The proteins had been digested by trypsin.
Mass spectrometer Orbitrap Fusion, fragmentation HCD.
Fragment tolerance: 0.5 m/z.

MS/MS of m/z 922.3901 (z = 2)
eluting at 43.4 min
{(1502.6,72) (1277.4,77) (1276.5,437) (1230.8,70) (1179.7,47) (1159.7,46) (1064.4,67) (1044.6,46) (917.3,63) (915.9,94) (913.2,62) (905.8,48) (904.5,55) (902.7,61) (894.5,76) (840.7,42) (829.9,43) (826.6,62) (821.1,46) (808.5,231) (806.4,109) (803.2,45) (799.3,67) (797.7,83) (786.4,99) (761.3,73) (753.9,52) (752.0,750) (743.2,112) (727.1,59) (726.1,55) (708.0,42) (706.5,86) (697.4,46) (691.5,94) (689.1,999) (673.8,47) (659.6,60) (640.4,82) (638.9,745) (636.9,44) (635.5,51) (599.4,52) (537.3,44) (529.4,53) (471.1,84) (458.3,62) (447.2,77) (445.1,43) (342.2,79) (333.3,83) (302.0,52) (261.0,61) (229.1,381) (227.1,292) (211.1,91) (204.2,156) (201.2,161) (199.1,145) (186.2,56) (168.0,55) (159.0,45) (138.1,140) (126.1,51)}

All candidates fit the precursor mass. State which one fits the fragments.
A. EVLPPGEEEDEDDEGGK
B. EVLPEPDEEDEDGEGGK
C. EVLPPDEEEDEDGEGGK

B, i.e. EVLPEPDEEDEDGEGGK. Count the b and y ions that match: 7 for A, 14 for B and 11 for C.

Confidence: very high
Peaks accounted for:
y(14)++	752.0
y(12)++	638.9
y(12)	1276.5
b(2)	229.1
y(15)++	808.5
a(2)	201.2
y(2)	204.2
y(8)	806.4
y(7)	691.5
b(2)-H2O	211.1
b(3)	342.2
y(12) isotope	1277.4
y(5)	447.2
y(14)	1502.6
y(10)	1064.4
y(9)-H2O	917.3
y(3)	261.0
y(2)-H2O	186.2